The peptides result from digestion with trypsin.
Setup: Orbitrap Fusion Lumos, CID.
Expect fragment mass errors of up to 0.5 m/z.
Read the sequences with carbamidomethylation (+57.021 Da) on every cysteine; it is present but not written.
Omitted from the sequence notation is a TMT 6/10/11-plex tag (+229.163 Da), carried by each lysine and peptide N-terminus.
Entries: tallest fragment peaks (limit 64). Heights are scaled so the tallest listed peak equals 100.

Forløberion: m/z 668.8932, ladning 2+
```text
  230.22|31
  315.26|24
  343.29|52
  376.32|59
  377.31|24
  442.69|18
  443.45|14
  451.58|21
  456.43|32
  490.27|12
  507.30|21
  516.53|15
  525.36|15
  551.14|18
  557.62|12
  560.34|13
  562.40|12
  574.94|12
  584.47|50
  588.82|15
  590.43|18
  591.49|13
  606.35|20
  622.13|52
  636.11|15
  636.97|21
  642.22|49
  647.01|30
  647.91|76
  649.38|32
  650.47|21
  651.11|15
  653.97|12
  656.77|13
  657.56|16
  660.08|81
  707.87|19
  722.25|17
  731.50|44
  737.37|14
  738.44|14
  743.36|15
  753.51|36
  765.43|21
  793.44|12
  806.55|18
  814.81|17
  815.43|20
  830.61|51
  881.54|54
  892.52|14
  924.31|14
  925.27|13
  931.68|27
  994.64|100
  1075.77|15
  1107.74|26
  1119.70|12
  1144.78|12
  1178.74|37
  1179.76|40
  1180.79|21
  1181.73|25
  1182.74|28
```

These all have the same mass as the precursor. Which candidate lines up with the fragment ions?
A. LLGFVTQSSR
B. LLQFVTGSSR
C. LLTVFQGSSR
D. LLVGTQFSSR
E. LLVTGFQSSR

LLQFVTGSSR, labeled B.

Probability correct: 99%
Peaks accounted for:
a1 315.26
b1 343.29
b2 456.43
y5-NH3 490.27
y5 507.30
b3 584.47
y6 606.35
precursor-H2O++ 660.08
b4 731.50
y7 753.51
b5 830.61
y8 881.54
b6 931.68
y9 994.64
b8 1075.77
b9-H2O 1144.78